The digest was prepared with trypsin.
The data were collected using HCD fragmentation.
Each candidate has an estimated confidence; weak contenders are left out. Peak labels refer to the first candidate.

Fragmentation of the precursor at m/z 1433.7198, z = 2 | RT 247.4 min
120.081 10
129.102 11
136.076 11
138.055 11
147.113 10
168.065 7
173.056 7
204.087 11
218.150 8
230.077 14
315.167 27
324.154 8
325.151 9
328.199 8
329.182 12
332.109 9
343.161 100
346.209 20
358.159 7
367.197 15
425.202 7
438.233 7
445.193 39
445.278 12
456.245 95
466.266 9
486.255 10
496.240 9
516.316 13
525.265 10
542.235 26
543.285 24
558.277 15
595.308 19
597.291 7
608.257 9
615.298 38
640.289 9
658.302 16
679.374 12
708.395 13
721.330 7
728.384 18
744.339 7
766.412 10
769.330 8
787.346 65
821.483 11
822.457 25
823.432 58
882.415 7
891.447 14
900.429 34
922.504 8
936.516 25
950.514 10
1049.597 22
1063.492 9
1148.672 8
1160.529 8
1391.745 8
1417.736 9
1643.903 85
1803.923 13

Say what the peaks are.
y1: 147.113
y2: 218.150
y3: 346.209
y4: 445.278
y5: 516.316
y6: 679.374
y7: 766.412
y8: 823.432
y9: 936.516
y10: 1049.597
y11: 1148.672
y16: 1643.903
y16++: 822.457
y17: 1803.923
b1: 173.056
b2: 230.077
b3: 343.161
b4: 456.245
b6: 658.302
b7: 787.346
b8: 900.429
b9: 1063.492
y1-H2O: 129.102
y3-H2O: 328.199
y3-NH3: 329.182
b3-H2O: 325.151
b4-H2O: 438.233
b5-H2O: 525.265
b6-H2O: 640.289
b7-H2O: 769.330
b8-H2O: 882.415
a3: 315.167
internal-PPE: 324.154
internal-SDE: 332.109
internal-DEI: 358.159
internal-PPET: 425.202
internal-LSDE: 445.193
internal-PPETA: 496.240
internal-PPETAV: 595.308
imm(Y): 136.076

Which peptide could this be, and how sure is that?
(carb)-EGILSDEIYC(cam)PPETAVLLGSYAVQAK, 99%

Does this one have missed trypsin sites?
Missed sites: 0.